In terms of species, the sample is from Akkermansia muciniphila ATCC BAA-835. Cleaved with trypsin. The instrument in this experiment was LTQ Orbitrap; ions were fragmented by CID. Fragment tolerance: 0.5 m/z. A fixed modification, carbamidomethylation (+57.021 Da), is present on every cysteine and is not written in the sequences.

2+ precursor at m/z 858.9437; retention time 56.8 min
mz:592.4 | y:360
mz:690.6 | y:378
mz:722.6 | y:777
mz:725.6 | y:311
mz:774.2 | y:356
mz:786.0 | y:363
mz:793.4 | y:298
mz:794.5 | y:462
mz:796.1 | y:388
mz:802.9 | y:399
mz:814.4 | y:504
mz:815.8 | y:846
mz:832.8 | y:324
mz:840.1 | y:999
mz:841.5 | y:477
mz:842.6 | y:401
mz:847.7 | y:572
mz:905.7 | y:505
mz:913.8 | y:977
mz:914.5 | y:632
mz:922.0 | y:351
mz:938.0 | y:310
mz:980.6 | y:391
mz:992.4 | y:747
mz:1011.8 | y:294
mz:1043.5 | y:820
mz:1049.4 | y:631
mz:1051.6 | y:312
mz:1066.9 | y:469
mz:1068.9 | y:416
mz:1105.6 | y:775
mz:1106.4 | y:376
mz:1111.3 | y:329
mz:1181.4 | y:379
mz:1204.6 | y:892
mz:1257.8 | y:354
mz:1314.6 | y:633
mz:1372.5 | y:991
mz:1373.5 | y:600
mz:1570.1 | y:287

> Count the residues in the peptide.
15 residues long.

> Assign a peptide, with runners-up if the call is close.
WSAPAVLAQMDTLWK [near certain, 99%]

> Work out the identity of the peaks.
m/z 722.6: y13(2+)
m/z 793.4: y6
m/z 992.4: y8
m/z 1105.6: y9
m/z 1106.4: y9 iso1
m/z 1204.6: y10
m/z 1372.5: y12
m/z 1373.5: y12 iso1

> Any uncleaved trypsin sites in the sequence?
Missed sites: 0.

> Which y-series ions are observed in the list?
y6, y8, y9, y10, y12 and y13.

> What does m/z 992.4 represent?
That peak, m/z 992.4, is y8: the last 8 residues (AQMDTLWK), charge 1+.

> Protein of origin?
Tetratricopeptide TPR_2 repeat protein (Amuc_0544, B2UP12), residues 980 to 994.